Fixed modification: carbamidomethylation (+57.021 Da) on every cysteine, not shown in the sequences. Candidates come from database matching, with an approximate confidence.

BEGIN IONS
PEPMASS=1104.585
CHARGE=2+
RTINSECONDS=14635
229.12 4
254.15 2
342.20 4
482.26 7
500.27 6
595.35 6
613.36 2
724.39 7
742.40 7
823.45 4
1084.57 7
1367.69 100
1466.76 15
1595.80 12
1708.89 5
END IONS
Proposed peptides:
- DLLGTLEVPADAYYGIQTLR - 90%
PTMs: none
Elemental formula: C100H158N24O32
Monoisotopic mass: 2207.1474 Da
Cleavages seen: 7 of 19
Protein match: Aspartate ammonia-lyase (aspA, Q88C45)
Location: 16-35
Species: Pseudomonas putida
Order not fixed by the main ion series: D1-L2, G4-T5, P9-D11, A12-R20
Peak annotations:
* 1367.69 = y12
* 1466.76 = y13
* 1595.80 = y14
* 742.40 = b7
* 482.26 = b5-H2O
* 1084.57 = y9
* 724.39 = b7-H2O
* 595.35 = b6-H2O
* 500.27 = b5
* 1708.89 = y15
* 823.45 = b8-H2O
* 229.12 = b2
* 342.20 = b3
* 613.36 = b6

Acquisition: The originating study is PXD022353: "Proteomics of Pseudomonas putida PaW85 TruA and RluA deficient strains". Sample organism: Pseudomonas putida KT2440. The proteins had been digested by trypsin. The instrument was LTQ Orbitrap XL.